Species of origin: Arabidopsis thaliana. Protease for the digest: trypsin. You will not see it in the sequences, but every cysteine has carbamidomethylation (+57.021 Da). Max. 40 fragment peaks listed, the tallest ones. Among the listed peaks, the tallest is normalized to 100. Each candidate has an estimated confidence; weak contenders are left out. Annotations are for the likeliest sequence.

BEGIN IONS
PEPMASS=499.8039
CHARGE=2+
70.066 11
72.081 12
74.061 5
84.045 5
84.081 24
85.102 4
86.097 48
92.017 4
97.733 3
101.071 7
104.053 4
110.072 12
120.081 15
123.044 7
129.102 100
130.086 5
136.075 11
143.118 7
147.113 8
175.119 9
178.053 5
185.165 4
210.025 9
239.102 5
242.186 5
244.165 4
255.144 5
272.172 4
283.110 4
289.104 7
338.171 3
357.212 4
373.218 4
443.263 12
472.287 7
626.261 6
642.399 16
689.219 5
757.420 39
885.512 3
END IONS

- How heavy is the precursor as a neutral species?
  997.593 Da [(m/z − 1.00728) × 2].

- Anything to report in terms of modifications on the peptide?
  No reportable modification.

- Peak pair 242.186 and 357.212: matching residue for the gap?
  Here the gap is 115.026, a match for aspartate (D) with its residue mass of 115.027.

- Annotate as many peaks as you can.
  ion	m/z
imm. P	70.066
imm. V	72.081
imm. T	74.061
imm. K-NH3	84.081
imm. L/I	86.097
y1	175.119
b2	242.186
y2-NH3	255.144
y2	272.172
b3	357.212
y3	373.218
y8 2+	443.263
y4	472.287
y6	642.399
y7	757.420
y8	885.512

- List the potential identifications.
  1. IKDGLVTPR	0.99

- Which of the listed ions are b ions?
  b2 and b3.

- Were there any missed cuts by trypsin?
  No cut occurred after K2, so the count is 1.

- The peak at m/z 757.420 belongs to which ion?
  The peak at m/z 757.420 comes from y7, that is, the last 7 residues (DGLVTPR), charge 1+.

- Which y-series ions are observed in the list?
  y1, y2, y3, y4, y6, y7 and y8.